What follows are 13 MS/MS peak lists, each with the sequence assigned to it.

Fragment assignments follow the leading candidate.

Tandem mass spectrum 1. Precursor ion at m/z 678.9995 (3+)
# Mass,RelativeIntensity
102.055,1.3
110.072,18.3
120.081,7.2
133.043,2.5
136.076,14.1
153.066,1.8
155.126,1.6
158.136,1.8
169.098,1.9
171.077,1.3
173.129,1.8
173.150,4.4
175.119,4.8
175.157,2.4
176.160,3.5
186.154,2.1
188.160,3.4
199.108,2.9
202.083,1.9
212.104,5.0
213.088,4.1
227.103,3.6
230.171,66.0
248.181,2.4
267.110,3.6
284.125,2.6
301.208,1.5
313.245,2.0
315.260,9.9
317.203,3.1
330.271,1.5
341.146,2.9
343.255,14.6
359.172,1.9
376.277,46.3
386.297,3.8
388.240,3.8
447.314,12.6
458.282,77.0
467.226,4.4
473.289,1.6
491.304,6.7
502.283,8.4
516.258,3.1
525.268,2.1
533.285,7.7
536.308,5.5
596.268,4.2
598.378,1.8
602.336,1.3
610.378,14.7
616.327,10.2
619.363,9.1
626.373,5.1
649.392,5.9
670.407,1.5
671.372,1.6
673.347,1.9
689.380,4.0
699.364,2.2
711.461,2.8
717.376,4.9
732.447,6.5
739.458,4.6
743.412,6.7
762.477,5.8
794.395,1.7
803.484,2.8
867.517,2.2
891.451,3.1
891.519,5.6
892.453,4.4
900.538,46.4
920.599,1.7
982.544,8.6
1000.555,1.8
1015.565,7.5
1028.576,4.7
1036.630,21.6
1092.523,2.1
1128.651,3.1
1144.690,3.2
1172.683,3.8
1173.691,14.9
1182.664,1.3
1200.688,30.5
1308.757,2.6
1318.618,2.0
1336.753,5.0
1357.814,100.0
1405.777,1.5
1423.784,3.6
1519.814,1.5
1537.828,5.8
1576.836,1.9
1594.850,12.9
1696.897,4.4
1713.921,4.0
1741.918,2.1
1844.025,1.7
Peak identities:
y1	175.119
y4	533.285
y6	794.395
y7	891.451
y9	1092.523
y11	1318.618
b1	317.203
b2	388.240
b3	502.283
b4	616.327
b5	717.376
y4-NH3	516.258
b5-H2O	699.364
a5	689.380
imm. E	102.055
imm. F	120.081
cleaved tag	230.171
Candidate sequences:
* (tmt)-SANNTPENSPNFPNFR (prob. 0.90)
Modified residues: a TMT 6/10/11-plex tag on the N-terminus | Bond coverage: 10 of 15

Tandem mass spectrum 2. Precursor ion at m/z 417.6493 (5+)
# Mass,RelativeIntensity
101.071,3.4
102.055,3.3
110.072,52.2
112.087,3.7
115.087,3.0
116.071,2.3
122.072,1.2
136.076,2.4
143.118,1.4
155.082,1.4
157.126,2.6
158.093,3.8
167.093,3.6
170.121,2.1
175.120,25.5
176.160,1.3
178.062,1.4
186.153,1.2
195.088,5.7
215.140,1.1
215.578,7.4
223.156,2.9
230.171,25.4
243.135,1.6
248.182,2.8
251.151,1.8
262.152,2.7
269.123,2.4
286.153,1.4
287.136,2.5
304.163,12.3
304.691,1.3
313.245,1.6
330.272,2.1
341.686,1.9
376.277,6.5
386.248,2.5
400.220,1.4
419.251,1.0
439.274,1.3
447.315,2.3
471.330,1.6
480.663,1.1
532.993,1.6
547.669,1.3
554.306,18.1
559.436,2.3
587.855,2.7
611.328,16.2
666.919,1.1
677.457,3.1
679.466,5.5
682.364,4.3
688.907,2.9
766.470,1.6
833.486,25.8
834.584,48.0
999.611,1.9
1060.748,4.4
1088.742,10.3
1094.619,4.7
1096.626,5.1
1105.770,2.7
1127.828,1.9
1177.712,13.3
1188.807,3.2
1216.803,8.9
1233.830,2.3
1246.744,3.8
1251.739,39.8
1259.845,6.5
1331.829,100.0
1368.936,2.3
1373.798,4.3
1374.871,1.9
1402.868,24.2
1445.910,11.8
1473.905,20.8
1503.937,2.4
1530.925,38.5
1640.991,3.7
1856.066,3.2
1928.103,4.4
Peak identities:
y1	175.120
y2	304.163
y4	554.306
y5	611.328
y6	682.364
y6++	341.686
b4	1088.742
b5	1216.803
b6	1331.829
b7	1402.868
b8	1473.905
b9	1530.925
y1-NH3	158.093
y2-H2O	286.153
y2-NH3	287.136
y3-NH3	400.220
a1	559.436
a4	1060.748
a5	1188.807
a7	1374.871
a8	1445.910
internal GH-CO	167.093
internal GH	195.088
internal IE-CO	215.140
internal HI-CO	223.156
internal IE	243.135
internal HI	251.151
imm. Q	101.071
imm. E	102.055
imm. H	110.072
imm. R-NH3	112.087
cleaved tag	230.171
Candidate sequences:
* (tmt)-K(tmt)GSK(tmt)QDAAGHIER (prob. 0.99)
Modified residues: a TMT 6/10/11-plex tag on the N-terminus, a TMT 6/10/11-plex tag on K1 and a TMT 6/10/11-plex tag on K4 | Bond coverage: 8 of 12

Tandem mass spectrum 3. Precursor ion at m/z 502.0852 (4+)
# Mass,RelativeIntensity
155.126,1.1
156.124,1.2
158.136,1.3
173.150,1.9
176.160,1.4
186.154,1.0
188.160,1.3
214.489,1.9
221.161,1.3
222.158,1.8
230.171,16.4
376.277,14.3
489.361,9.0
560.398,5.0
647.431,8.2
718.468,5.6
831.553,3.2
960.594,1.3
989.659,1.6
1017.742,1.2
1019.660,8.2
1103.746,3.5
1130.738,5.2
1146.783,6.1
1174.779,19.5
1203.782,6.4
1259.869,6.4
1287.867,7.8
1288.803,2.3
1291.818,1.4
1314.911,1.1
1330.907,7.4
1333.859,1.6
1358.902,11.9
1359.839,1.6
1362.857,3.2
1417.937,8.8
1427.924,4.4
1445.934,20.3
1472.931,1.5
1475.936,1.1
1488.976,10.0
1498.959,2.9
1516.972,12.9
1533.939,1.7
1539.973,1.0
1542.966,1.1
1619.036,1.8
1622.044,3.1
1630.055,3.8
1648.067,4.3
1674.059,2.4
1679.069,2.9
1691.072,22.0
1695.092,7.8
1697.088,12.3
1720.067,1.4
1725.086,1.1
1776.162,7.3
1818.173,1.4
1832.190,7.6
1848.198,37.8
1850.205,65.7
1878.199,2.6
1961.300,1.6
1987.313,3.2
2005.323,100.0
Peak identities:
y1	376.277
y2	489.361
y3	560.398
y4	647.431
y5	718.468
y6	831.553
y7	960.594
b4	1174.779
b5	1287.867
b6	1358.902
b7	1445.934
b8	1516.972
b9	1630.055
b7-H2O	1427.924
b8-H2O	1498.959
a3	1017.742
a4	1146.783
a5	1259.869
a6	1330.907
a7	1417.937
a8	1488.976
prec	2005.323
cleaved tag	230.171
Candidate sequences:
* (tmt)-TK(tmt)K(tmt)ELASALK(tmt) (prob. 0.99)
Modified residues: a TMT 6/10/11-plex tag on the N-terminus, a TMT 6/10/11-plex tag on K2, a TMT 6/10/11-plex tag on K3 and a TMT 6/10/11-plex tag on K10 | Bond coverage: 7 of 9

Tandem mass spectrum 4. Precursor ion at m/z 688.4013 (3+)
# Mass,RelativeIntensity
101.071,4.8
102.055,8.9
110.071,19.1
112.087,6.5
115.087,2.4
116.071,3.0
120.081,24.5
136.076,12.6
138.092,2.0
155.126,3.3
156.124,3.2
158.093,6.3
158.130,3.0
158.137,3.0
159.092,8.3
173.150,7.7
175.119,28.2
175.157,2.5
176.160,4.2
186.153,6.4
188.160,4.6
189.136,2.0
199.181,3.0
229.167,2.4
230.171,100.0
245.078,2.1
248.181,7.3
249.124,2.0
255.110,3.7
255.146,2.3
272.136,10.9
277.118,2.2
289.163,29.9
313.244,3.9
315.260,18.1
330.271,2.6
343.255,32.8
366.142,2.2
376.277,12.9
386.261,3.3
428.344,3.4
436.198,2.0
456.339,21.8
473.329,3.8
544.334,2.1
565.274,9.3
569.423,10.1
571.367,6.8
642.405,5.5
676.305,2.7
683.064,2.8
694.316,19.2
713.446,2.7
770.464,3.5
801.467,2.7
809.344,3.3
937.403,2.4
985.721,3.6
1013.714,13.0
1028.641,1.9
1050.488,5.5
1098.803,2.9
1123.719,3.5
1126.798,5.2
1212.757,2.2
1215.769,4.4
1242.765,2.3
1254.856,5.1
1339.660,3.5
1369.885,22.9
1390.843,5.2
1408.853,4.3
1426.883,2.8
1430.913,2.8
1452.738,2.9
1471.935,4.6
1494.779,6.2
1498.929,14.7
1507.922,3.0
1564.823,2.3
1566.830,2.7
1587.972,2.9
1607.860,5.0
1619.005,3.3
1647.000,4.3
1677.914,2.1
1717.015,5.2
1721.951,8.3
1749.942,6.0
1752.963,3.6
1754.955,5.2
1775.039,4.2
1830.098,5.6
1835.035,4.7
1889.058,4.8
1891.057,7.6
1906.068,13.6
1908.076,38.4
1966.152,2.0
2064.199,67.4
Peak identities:
y1	175.119
y2	289.163
y4	565.274
y5	694.316
y6	809.344
y7	937.403
y8	1050.488
y10	1494.779
y11	1607.860
b1	343.255
b2	456.339
b3	569.423
b5	1013.714
b6	1126.798
b7	1254.856
b8	1369.885
b9	1498.929
b11	1775.039
y1-NH3	158.093
y2-NH3	272.136
y5-H2O	676.305
a1	315.260
a2	428.344
a5	985.721
a6	1098.803
imm. Q	101.071
imm. E	102.055
imm. R-NH3	112.087
imm. F	120.081
cleaved tag	230.171
Candidate sequences:
* (tmt)-LLISK(tmt)LQDEFENR (prob. 0.99)
Modified residues: a TMT 6/10/11-plex tag on the N-terminus and a TMT 6/10/11-plex tag on K5 | Bond coverage: 10 of 12

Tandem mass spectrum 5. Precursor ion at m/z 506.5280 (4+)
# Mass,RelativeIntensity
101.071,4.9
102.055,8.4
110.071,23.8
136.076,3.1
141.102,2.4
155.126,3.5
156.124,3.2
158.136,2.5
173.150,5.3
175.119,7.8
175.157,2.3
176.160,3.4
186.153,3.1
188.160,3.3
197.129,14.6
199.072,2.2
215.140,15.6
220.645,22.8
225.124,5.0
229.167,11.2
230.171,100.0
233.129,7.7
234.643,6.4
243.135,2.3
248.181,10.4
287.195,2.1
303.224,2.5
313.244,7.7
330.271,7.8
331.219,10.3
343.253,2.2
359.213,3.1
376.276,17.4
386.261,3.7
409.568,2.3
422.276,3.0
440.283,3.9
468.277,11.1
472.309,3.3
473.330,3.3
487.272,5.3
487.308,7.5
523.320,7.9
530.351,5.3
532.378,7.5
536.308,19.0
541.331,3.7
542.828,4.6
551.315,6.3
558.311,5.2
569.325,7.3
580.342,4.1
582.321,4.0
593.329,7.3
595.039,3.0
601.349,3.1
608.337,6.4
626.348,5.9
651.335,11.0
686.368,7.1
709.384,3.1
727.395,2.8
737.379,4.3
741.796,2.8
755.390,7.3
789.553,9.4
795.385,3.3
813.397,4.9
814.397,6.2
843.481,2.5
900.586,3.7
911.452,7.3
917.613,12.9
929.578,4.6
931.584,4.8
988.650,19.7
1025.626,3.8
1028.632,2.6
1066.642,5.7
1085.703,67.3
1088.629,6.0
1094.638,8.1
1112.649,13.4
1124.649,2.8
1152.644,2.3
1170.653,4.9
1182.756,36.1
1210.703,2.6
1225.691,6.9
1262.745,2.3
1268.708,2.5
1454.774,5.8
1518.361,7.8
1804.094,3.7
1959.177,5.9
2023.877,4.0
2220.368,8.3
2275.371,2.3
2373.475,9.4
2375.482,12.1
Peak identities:
y1	376.276
y2	536.308
y3	651.335
y4	814.397
y5	911.452
y6	1268.708
y8	1454.774
b1	331.219
b2	468.277
b2++	234.643
b3	569.325
b4	626.348
b5	755.390
b6	1112.649
b3-H2O	551.315
b4-H2O	608.337
b5-H2O	737.379
b6-H2O	1094.638
a1	303.224
a2	440.283
a3	541.331
a5	727.395
imm. E	102.055
imm. H	110.071
imm. Y	136.076
cleaved tag	230.171
Candidate sequences:
* (tmt)-THTGEK(tmt)PYDC(cam)K(tmt) (prob. 0.99)
Modified residues: a TMT 6/10/11-plex tag on the N-terminus, a TMT 6/10/11-plex tag on K6, carbamidomethylation on C10 and a TMT 6/10/11-plex tag on K11 | Bond coverage: 10 of 10

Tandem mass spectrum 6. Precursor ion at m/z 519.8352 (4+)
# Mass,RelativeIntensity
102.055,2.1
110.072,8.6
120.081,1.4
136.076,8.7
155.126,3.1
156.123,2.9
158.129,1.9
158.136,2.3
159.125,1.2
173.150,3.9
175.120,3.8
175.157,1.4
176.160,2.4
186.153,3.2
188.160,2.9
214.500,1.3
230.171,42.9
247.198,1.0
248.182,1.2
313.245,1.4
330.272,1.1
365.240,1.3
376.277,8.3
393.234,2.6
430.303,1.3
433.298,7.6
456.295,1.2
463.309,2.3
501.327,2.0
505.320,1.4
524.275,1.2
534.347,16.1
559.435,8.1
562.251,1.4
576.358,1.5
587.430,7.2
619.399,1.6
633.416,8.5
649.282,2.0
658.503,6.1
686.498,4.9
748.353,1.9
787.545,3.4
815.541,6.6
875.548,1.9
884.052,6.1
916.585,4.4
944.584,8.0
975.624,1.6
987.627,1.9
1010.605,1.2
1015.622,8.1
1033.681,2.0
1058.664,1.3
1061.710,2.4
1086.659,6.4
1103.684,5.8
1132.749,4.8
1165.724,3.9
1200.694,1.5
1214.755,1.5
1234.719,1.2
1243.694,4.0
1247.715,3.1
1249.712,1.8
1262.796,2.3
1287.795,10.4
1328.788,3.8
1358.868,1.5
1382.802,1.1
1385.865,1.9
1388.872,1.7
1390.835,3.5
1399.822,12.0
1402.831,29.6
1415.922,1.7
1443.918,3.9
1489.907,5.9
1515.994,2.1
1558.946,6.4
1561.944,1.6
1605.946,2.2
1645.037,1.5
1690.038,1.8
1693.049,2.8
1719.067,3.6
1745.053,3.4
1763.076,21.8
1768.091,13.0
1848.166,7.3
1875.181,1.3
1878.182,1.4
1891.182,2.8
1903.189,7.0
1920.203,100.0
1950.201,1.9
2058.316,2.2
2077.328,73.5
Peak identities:
y1	376.277
y2	433.298
y3	534.347
y4	633.416
y6	1061.710
y7	1132.749
y9	1390.835
y10	1489.907
b1	587.430
b2	686.498
b3	815.541
b4	944.584
b5	1015.622
b6	1086.659
b7	1443.918
a1	559.435
a2	658.503
a3	787.545
a4	916.585
a5	987.627
a6	1058.664
a7	1415.922
imm. E	102.055
cleaved tag	230.171
Candidate sequences:
* (tmt)-K(tmt)VEEAAK(tmt)VTGK(tmt) (prob. 0.99)
Modified residues: a TMT 6/10/11-plex tag on the N-terminus, a TMT 6/10/11-plex tag on K1, a TMT 6/10/11-plex tag on K7 and a TMT 6/10/11-plex tag on K11 | Bond coverage: 10 of 10

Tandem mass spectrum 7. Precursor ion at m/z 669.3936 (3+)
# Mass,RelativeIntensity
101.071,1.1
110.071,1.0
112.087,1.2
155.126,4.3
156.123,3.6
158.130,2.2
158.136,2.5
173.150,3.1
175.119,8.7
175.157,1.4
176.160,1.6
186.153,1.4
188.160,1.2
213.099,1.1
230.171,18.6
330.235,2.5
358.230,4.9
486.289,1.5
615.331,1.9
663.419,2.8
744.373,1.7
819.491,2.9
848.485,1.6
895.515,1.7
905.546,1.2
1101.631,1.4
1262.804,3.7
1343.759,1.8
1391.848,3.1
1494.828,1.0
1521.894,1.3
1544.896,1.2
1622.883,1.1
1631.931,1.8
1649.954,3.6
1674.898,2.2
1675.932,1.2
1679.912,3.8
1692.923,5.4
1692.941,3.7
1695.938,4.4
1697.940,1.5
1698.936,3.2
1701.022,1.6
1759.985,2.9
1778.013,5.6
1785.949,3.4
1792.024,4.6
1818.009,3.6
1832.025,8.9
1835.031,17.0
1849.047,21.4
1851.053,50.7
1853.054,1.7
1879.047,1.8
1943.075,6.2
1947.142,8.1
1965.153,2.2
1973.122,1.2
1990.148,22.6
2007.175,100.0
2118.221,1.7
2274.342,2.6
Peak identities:
y1	175.119
y3	663.419
y5	905.546
y6	1262.804
y7	1391.848
b1	358.230
b2	486.289
b3	615.331
b4	744.373
b5	1101.631
b7	1343.759
b8	1701.022
y9-NH3	1631.931
a1	330.235
imm. Q	101.071
imm. R-NH3	112.087
cleaved tag	230.171
Candidate sequences:
* (tmt)-QQEEK(tmt)IEK(tmt)MR (prob. 0.90)
Modified residues: a TMT 6/10/11-plex tag on the N-terminus, a TMT 6/10/11-plex tag on K5 and a TMT 6/10/11-plex tag on K8 | Bond coverage: 8 of 9

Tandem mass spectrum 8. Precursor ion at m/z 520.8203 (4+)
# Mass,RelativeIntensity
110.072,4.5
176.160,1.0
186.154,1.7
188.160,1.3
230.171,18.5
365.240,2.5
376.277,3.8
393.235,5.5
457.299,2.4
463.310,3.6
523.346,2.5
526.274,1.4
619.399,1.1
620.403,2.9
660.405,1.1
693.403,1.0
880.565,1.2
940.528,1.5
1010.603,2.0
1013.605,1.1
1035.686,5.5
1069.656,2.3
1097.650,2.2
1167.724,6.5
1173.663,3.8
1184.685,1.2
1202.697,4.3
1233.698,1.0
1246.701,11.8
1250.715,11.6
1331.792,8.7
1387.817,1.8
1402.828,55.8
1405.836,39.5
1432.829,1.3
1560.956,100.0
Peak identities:
y1	376.277
y2	523.346
y3	660.405
b3	457.299
imm. H	110.072
cleaved tag	230.171
Candidate sequences:
* (tmt)-GIGHTTGK(tmt)PLHFK(tmt) (prob. 0.90)
Modified residues: a TMT 6/10/11-plex tag on the N-terminus, a TMT 6/10/11-plex tag on K8 and a TMT 6/10/11-plex tag on K13 | Bond coverage: 4 of 12

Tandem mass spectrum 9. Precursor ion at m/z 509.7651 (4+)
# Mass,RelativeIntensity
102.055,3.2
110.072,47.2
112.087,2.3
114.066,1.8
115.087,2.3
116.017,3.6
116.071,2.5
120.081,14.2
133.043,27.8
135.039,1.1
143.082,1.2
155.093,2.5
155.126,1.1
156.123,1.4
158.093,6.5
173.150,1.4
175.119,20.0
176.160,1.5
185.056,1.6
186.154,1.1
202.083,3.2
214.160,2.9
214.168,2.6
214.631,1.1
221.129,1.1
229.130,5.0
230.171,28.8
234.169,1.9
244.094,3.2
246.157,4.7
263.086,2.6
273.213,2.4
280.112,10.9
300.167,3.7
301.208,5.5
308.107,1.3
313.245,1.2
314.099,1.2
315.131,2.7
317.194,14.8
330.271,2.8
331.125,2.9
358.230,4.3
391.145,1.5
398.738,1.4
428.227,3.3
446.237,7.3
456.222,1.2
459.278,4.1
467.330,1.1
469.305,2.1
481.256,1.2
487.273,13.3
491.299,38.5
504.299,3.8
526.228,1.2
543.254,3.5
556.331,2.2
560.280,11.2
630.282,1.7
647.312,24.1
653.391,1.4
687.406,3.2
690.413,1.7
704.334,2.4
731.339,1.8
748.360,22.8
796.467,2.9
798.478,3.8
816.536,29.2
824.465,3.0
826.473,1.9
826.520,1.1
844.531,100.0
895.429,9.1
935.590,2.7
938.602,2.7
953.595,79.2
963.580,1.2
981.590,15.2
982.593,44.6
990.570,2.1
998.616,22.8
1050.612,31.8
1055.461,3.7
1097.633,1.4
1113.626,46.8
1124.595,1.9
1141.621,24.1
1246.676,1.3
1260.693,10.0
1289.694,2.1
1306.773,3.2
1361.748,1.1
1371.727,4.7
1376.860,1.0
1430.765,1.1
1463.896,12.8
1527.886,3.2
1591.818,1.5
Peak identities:
y1	175.119
y2	246.157
y3	317.194
y4	446.237
y5	560.280
y6	647.312
y7	748.360
y8	895.429
y9	1055.461
b1	301.208
b2	358.230
b3	487.273
b4	844.531
b5	981.590
b5++	491.299
b6	1141.621
y1-NH3	158.093
y2-NH3	229.130
y3-NH3	300.167
y4-H2O	428.227
y5-NH3	543.254
y6-NH3	630.282
y7-NH3	731.339
b4-H2O	826.520
b5-H2O	963.580
b6-NH3	1124.595
b8-H2O	1371.727
a1	273.213
a3	459.278
a4	816.536
a5	953.595
a6	1113.626
internal AA-CO	115.087
internal AA	143.082
internal SN	202.083
internal NE	244.094
internal C(cam)F-CO	280.112
internal C(cam)F	308.107
internal NEA	315.131
internal SNE	331.125
imm. E	102.055
imm. H	110.072
imm. R-NH3	112.087
imm. F	120.081
imm. C(cam)	133.043
cleaved tag	230.171
Candidate sequences:
* (tmt)-AGEK(tmt)HC(cam)FTSNEAAR (prob. 0.99)
Modified residues: a TMT 6/10/11-plex tag on the N-terminus, a TMT 6/10/11-plex tag on K4 and carbamidomethylation on C6 | Bond coverage: 13 of 13

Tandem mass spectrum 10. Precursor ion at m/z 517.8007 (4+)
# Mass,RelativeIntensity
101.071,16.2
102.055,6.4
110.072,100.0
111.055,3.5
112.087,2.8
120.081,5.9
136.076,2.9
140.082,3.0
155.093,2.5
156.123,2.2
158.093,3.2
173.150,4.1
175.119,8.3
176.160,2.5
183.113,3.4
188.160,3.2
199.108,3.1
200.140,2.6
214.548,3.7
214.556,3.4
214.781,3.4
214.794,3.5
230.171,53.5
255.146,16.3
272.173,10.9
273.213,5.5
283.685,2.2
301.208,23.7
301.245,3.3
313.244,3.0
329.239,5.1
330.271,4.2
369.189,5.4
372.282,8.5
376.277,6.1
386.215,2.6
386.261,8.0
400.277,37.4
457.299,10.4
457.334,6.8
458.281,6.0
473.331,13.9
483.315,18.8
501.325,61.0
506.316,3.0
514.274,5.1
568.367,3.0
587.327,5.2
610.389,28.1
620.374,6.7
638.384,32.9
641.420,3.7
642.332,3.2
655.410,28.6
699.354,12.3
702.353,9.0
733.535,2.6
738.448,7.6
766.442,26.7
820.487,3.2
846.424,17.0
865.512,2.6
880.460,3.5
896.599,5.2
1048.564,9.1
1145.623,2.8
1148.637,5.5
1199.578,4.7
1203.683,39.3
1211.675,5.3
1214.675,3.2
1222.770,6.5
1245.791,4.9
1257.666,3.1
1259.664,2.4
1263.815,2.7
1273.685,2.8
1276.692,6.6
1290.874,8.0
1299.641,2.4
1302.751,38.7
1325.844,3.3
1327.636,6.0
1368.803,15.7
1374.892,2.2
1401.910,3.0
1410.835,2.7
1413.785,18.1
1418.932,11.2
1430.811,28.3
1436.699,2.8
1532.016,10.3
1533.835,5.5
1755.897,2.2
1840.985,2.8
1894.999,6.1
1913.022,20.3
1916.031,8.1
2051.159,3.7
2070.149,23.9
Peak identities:
y1	175.119
y2	272.173
y3	386.215
y4	514.274
y5	642.332
y6	699.354
y7	846.424
y8	1203.683
y9	1302.751
y10	1430.811
b1	301.208
b2	400.277
b3	501.325
b4	638.384
b5	766.442
b6	865.512
b7	1222.770
y1-NH3	158.093
y2-NH3	255.146
y3-NH3	369.189
y10-NH3	1413.785
b3-H2O	483.315
b4-H2O	620.374
a1	273.213
a2	372.282
a3	473.331
a4	610.389
a5	738.448
internal VK(tmt)	457.334
imm. Q	101.071
imm. H	110.072
imm. R-NH3	112.087
imm. F	120.081
cleaved tag	230.171
Candidate sequences:
* (tmt)-AVTHQVK(tmt)FGQQNPR (prob. 0.99)
Modified residues: a TMT 6/10/11-plex tag on the N-terminus and a TMT 6/10/11-plex tag on K7 | Bond coverage: 13 of 13

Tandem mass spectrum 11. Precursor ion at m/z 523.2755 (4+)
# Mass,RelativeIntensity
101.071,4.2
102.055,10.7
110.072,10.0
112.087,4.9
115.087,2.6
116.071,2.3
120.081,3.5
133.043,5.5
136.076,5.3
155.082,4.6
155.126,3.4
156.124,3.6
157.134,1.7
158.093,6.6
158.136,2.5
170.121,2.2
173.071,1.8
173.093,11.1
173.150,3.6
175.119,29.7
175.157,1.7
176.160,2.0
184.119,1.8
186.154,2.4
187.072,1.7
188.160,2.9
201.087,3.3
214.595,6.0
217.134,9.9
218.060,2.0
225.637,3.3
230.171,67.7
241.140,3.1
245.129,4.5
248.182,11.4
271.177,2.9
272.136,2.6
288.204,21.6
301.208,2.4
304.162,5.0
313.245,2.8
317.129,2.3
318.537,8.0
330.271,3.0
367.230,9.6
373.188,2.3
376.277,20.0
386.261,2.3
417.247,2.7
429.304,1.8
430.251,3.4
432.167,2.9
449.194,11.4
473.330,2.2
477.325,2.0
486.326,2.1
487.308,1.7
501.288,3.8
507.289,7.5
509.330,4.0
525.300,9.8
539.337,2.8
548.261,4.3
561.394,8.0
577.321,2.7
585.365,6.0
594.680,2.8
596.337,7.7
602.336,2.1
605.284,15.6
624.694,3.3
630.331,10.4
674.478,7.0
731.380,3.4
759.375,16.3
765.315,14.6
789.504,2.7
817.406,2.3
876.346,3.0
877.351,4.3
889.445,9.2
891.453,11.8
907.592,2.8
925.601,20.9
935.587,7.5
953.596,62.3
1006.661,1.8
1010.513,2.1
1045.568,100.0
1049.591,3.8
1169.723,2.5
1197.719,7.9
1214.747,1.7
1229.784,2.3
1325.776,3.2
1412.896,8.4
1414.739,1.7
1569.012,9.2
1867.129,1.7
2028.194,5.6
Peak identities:
y1	175.119
y3	449.194
y4	548.261
y5	605.284
y6	765.315
b1	367.230
b1++	184.119
b3	525.300
b4	596.337
b5	953.596
b5+++	318.537
b7	1197.719
b8	1325.776
y1-NH3	158.093
y2-NH3	272.136
y3-NH3	432.167
y7-NH3	876.346
b2-H2O++	225.637
b3-H2O	507.289
b5-H2O	935.587
a5	925.601
a7	1169.723
internal C(cam)GV	317.129
internal PFQ	373.188
internal GAK(tmt)	486.326
imm. Q	101.071
imm. H	110.072
imm. R-NH3	112.087
imm. F	120.081
imm. C(cam)	133.043
cleaved tag	230.171
Candidate sequences:
* (tmt)-HTGAK(tmt)PFQC(cam)GVC(cam)NR (prob. 0.99)
Modified residues: a TMT 6/10/11-plex tag on the N-terminus, a TMT 6/10/11-plex tag on K5, carbamidomethylation on C9 and carbamidomethylation on C12 | Bond coverage: 10 of 13

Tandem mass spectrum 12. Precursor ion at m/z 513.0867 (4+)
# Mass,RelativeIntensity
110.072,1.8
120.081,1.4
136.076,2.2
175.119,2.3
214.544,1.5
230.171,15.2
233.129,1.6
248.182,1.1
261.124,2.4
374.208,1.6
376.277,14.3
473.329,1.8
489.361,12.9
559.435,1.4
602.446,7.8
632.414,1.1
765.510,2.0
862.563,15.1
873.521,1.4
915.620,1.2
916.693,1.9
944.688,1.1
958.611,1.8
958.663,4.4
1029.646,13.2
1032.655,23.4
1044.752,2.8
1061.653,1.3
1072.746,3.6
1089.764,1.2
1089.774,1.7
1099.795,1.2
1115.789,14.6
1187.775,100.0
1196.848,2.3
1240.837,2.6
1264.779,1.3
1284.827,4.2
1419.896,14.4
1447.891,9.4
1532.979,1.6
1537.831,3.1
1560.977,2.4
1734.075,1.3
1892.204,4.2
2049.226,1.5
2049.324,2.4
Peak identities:
y1	376.277
y2	489.361
y3	602.446
y4	765.510
y5	862.563
b2	944.688
b3	1072.746
b4	1187.775
b5	1284.827
b6	1447.891
b7	1560.977
a1	559.435
a2	916.693
a3	1044.752
a6	1419.896
a7	1532.979
prec	2049.324
internal PY-CO	233.129
internal PY	261.124
internal PYL	374.208
imm. Y	136.076
cleaved tag	230.171
Candidate sequences:
* (tmt)-K(tmt)K(tmt)QDPYLLK(tmt) (prob. 0.99)
Modified residues: a TMT 6/10/11-plex tag on the N-terminus, a TMT 6/10/11-plex tag on K1, a TMT 6/10/11-plex tag on K2 and a TMT 6/10/11-plex tag on K9 | Bond coverage: 7 of 8

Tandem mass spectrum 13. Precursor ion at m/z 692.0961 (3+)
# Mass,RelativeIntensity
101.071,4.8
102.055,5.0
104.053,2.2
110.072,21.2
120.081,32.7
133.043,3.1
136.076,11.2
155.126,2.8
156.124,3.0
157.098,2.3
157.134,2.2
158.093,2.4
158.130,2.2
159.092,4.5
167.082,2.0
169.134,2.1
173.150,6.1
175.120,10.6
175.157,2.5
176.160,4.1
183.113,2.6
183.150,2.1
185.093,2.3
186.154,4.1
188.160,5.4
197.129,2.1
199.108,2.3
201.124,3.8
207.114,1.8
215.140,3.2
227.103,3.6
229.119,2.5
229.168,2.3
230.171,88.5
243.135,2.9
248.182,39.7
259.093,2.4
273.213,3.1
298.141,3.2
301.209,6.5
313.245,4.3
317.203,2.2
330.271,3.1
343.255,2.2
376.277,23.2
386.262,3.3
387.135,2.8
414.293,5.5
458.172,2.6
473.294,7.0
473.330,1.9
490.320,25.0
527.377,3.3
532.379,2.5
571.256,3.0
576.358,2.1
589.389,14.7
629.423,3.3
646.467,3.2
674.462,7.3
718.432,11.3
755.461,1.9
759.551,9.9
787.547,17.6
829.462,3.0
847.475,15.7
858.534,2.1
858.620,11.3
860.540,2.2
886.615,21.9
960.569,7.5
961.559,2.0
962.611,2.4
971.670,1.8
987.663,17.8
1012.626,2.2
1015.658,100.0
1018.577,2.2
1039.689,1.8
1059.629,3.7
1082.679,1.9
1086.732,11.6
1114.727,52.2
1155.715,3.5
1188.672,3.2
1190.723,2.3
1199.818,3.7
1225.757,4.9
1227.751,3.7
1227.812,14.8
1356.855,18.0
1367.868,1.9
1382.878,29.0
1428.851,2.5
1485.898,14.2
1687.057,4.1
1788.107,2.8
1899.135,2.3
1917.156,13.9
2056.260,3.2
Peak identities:
y1	376.277
y2	490.320
y3	589.389
y4	718.432
y5	847.475
y7	1059.629
y8	1188.672
b1	317.203
b2	674.462
b3	787.547
b4	886.615
b5	1015.658
b6	1114.727
b7	1227.812
b8	1356.855
b9	1485.898
y2-NH3	473.294
y5-H2O	829.462
a2	646.467
a3	759.551
a4	858.620
a5	987.663
a6	1086.732
a7	1199.818
internal VE-CO	201.124
internal IE-CO	215.140
internal VE	229.119
internal IE	243.135
internal EE	259.093
imm. E	102.055
cleaved tag	230.171
Candidate sequences:
* (tmt)-SK(tmt)LVEVIEEVNK(tmt) (prob. 0.99)
Modified residues: a TMT 6/10/11-plex tag on the N-terminus, a TMT 6/10/11-plex tag on K2 and a TMT 6/10/11-plex tag on K12 | Bond coverage: 11 of 11

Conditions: Sample from Homo sapiens. Proteolytic enzyme: trypsin. The spectra were recorded on Q Exactive HF-X. Processing: isotope clusters collapsed and converted to charge 1; other peaks left as measured.